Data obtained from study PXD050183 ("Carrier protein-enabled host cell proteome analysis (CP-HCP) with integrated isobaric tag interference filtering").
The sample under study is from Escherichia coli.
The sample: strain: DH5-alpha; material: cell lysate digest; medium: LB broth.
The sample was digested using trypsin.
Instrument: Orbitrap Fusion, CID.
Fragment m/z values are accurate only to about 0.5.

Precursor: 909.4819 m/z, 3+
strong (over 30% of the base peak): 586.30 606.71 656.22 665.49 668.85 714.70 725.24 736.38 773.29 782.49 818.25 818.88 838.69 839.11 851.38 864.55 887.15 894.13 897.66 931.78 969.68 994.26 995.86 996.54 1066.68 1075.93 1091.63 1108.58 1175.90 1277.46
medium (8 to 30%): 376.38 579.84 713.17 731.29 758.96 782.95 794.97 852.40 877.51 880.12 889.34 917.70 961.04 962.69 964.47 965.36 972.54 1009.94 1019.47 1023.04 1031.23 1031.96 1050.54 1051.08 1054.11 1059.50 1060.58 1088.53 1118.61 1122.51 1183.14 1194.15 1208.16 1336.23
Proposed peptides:
* (tmt)-QIDQHIADGELNLWQASSDK(tmt) 99%
Mods: a TMT 6/10/11-plex tag on the N-terminus and a TMT 6/10/11-plex tag on K20
Theoretical neutral mass: 2725.4077 Da
Matched intensity: 38%
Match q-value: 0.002
Protein: L-glyceraldehyde 3-phosphate reductase (gpr, Q8X529)
Position in protein: 327-346
Measured neutral mass: 2725.424 Da
Termini: one end was not made by the enzyme
Stretches of unproven order: Q1-D3, Q4-H5, A7-E10
Marked peaks:
376.38: y1
586.30: b3
665.49: y4
668.85: b10^2
714.70: y17^3
725.24: b11^2
736.38: y5
782.49: b12^2
839.11: b13^2
851.38: b5
852.40: b5 M+1
864.55: y6
931.78: b14^2
964.47: b6
995.86: b15^2
1031.96: b16^2
1050.54: y7
1118.61: b18^2
1122.51: a8
1277.46: y9